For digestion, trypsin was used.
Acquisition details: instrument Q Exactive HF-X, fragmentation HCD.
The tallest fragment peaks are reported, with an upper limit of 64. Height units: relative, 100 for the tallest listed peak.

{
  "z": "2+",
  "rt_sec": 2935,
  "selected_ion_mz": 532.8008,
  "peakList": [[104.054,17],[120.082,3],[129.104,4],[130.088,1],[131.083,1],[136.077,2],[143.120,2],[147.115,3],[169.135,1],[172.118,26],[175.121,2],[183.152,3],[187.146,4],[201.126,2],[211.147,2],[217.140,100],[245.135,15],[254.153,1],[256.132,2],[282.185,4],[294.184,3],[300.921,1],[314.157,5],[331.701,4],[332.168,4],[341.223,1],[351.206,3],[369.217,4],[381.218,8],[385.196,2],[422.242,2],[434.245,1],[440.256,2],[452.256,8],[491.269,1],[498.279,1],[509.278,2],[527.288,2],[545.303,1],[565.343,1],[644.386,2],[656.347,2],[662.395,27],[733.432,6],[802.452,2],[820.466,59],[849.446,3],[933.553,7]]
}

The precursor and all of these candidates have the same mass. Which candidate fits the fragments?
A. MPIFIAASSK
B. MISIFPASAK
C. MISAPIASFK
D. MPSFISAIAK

C, sequence MISAPIASFK. b and y ions matched in the spectrum: 2 for A, 6 for B, 12 for C and 2 for D.

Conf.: confident
Matched peaks: 104.054 [immonium M] | 120.082 [immonium F] | 129.104 [y(1)-H2O] | 130.088 [y(1)-NH3] | 147.115 [y(1)] | 183.152 [PI-CO internal] | 201.126 [IS internal] | 211.147 [PI internal] | 217.140 [a(2)] | 245.135 [b(2)] | 256.132 [SAP internal] | 282.185 [API internal] | 294.184 [y(2)] | 314.157 [b(3)-H2O] | 331.701 [y(6)^2] | 332.168 [b(3)] | 369.217 [ISAP internal] | 381.218 [y(3)] | 385.196 [b(4)-H2O] | 434.245 [y(4)-H2O] | 452.256 [y(4)] | 565.343 [y(5)] | 644.386 [y(6)-H2O] | 662.395 [y(6)] | 733.432 [y(7)] | 802.452 [y(8)-H2O] | 820.466 [y(8)] | 933.553 [y(9)]